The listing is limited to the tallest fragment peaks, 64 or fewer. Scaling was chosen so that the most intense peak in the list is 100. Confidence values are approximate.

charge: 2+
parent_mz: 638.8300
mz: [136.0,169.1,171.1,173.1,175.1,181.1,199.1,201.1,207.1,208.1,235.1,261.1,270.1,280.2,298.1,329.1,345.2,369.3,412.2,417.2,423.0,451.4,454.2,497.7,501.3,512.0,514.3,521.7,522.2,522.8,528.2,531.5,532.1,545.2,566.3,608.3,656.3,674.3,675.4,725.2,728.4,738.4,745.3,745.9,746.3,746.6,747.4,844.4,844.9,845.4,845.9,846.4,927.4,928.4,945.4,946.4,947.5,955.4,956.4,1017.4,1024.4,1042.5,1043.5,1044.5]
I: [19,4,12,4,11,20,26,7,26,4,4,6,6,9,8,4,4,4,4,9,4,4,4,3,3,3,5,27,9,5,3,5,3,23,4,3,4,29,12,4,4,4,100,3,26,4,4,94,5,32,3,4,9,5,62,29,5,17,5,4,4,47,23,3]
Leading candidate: YAPTVAEQIER, secure, 99%
Mods: none; Precursor error: -0.4 ppm; Matched intensity: 64%; Bond coverage: 8 of 10; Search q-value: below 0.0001; Protein: dITP/XTP pyrophosphatase (Tery_1005, Q117E1); Protein positions: 96-106; Taxon: Trichodesmium erythraeum; Observed mass: 1275.645 Da
Identified fragments:
* 175.1 = y1
* 207.1 = a2
* 235.1 = b2
* 417.2 = y3
* 514.3 = b5-H2O
* 521.7 = y9²⁺
* 528.2 = y4-NH3
* 532.1 = b5
* 545.2 = y4
* 656.3 = y5-H2O
* 674.3 = y5
* 675.4 = y5 M+1
* 728.4 = y6-NH3
* 745.3 = y6
* 844.4 = y7
* 927.4 = y8-H2O
* 945.4 = y8
* 946.4 = y8 M+1
* 955.4 = b9-H2O
* 1024.4 = y9-H2O
* 1042.5 = y9
* 1043.5 = y9 M+1

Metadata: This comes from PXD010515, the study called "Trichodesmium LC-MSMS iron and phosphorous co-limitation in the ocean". The sample material stems from Trichodesmium erythraeum IMS101. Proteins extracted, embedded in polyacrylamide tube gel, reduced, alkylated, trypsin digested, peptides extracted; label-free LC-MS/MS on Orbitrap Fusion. Sample details: strain: IMS101. Digestion: trypsin. Instrument used: Orbitrap Fusion. Fragment tolerance: 0.5 m/z.